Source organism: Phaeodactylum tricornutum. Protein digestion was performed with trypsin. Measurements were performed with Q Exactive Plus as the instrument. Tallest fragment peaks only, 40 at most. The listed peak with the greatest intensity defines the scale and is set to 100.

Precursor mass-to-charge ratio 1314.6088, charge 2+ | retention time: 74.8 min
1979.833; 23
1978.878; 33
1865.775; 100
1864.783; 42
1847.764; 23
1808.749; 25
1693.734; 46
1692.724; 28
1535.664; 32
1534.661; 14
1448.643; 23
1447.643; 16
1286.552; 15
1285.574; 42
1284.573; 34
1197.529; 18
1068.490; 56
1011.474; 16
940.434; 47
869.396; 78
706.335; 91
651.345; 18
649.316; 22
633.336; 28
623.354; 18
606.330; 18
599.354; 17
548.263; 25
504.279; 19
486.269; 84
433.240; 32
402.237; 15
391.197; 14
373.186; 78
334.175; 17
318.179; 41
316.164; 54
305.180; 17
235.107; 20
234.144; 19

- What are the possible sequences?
  FSVFGLIGDGTSYSEGAAYGTDQASK [very strong]

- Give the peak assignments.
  [(234.144, "y2"), (235.107, "b2"), (305.180, "y3"), (316.164, "b3-18"), (318.179, "internal FGL"), (334.175, "b3"), (391.197, "internal SVFG"), (433.240, "y4"), (548.263, "y5"), (623.354, "a6"), (633.336, "b6-18"), (649.316, "y6"), (651.345, "b6"), (706.335, "y7"), (869.396, "y8"), (940.434, "y9"), (1011.474, "y10"), (1068.490, "y11"), (1197.529, "y12"), (1284.573, "y13"), (1285.574, "y13 M+1"), (1447.643, "y14"), (1448.643, "y14 M+1"), (1534.661, "y15"), (1692.724, "y17"), (1693.734, "y17 M+1"), (1847.764, "y19-17"), (1864.783, "y19")]

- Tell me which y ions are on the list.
  y2, y3, y4, y5, y6, y7, y8, y9, y10, y11, y12, y13, y14, y15, y17 and y19.